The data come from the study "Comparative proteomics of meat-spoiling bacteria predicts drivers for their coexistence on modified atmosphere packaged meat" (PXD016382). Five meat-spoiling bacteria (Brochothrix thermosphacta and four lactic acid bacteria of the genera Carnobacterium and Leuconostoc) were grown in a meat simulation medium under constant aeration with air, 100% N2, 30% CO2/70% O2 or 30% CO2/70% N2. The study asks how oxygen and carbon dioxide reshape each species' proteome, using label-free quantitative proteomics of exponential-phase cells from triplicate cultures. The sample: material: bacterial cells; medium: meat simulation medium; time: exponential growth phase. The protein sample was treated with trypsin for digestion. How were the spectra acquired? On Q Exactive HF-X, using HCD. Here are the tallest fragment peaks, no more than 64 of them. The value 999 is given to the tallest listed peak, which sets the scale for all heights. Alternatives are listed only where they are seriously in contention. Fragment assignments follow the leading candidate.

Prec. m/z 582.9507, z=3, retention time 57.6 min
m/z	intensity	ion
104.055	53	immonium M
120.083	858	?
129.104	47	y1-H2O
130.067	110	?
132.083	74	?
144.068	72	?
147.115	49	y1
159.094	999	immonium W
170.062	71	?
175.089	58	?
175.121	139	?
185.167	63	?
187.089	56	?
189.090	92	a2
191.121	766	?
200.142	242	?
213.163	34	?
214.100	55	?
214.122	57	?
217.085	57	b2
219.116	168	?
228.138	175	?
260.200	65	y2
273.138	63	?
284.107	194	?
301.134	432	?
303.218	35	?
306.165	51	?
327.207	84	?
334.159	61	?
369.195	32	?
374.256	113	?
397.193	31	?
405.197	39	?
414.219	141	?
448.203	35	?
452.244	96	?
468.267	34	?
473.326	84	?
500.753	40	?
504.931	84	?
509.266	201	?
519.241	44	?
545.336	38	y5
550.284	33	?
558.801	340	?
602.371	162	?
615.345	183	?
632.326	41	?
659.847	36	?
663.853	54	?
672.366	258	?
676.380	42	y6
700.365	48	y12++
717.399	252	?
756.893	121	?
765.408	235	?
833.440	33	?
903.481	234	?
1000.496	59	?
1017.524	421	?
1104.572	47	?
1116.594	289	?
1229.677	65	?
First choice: DTMTGHWEIMGLDIK, probability 99%
Matched intensity: 16% | Cleavages seen: 6 of 14 | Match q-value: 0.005 | Observed mass: 1745.830 Da
Probably mixed in: AFWNIVNWDEVAKR [z=3] - y1 175.121, b2 219.116, y2 303.218, y3 374.256, b3 405.197, y4 473.326, b4 519.241, y5 602.371, b5 632.326, y6 717.399, y7 903.481, y8 1017.524, y9 1116.594, y10 1229.677